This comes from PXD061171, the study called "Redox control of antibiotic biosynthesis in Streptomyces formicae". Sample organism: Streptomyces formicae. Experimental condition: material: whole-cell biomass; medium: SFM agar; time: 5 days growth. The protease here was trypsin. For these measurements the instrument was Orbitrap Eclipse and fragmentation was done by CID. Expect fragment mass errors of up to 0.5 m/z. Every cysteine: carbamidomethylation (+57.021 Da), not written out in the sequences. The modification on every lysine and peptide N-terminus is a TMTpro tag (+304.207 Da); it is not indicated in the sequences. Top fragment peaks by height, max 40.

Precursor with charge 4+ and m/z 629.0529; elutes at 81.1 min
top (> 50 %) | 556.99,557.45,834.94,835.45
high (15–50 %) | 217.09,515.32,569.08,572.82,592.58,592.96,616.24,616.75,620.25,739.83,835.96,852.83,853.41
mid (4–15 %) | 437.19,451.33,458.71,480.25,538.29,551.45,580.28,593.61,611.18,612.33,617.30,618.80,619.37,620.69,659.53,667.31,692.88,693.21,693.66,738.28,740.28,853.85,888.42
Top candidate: QFFAHLAEDDPEAAETFDR
Estimated confidence: high
PTMs: only the fixed ones; Molecular formula: C106[13C]7H162N26[15N]2O37; Monoisotopic mass: 2512.1831 Da; Error: -0.2 ppm; Matched intensity: 15%; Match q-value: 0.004; Precursor neutral mass: 2512.182 Da; Order not fixed by the main ion series: Q1-F2, F3-A4, H5-D10, P11-E12, F17-R19
Peak assignments: b10(2+) at 739.83, y15(3+) at 572.82, b12(2+) at 852.83, y5 at 667.31, y6 at 738.28, y4 at 538.29, y3 at 437.19, b13(2+) at 888.42, b2 at 580.28